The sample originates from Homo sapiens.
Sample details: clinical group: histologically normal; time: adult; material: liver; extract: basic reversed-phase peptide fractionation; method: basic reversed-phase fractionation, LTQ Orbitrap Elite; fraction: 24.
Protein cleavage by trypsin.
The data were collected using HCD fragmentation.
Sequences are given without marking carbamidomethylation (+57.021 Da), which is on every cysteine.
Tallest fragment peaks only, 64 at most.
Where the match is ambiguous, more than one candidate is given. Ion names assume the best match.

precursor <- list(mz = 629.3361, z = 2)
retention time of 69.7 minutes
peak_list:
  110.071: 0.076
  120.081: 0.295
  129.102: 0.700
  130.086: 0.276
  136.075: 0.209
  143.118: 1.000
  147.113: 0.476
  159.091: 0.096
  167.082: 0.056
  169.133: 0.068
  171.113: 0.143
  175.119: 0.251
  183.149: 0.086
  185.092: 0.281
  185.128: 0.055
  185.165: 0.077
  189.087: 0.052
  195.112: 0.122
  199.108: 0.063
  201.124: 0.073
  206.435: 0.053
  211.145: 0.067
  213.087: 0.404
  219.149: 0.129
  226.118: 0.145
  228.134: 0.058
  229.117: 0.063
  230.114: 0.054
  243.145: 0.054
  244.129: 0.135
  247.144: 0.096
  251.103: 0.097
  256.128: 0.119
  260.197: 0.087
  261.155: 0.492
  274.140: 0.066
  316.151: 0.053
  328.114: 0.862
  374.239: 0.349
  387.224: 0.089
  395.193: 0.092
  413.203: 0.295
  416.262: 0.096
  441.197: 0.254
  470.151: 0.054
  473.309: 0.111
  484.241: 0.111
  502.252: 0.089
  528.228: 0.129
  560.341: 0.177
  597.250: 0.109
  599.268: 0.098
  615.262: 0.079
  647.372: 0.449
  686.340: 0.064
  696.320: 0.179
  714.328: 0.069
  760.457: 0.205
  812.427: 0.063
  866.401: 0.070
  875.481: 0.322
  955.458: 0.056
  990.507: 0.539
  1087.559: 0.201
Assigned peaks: 129.10 [y1-H2O], 130.09 [y1-NH3], 143.12 [a2], 147.11 [y1], 171.11 [b2], 183.15 [int LP-CO], 185.09 [int PD-CO], 201.12 [int IS], 211.15 [int LP], 213.09 [int PD], 228.13 [int LN], 229.12 [int N[Deamidated]I], 243.15 [y2-H2O], 244.13 [y2-NH3], 256.13 [int SSV-H2O], 261.16 [y2], 274.14 [int SSV], 316.15 [int N[Deamidated]IS], 328.11 [int PDN[Deamidated]], 374.24 [y3], 387.22 [int ISSV], 441.20 [int LPDN[Deamidated]], 473.31 [y4], 528.23 [int PDN[Deamidated]IS], 560.34 [y5], 615.26 [int PDN[Deamidated]ISS], 647.37 [y6], 760.46 [y7], 875.48 [y8], 990.51 [y9], 1087.56 [y10]
Ranked matches:
  GLPDN[Deamidated]ISSVLNK | 99%
Calculated monoisotopic mass: 1256.6612 Da | Bonds covered: 10 of 11 | Protein match: UTP--glucose-1-phosphate uridylyltransferase (UGP2, Q16851)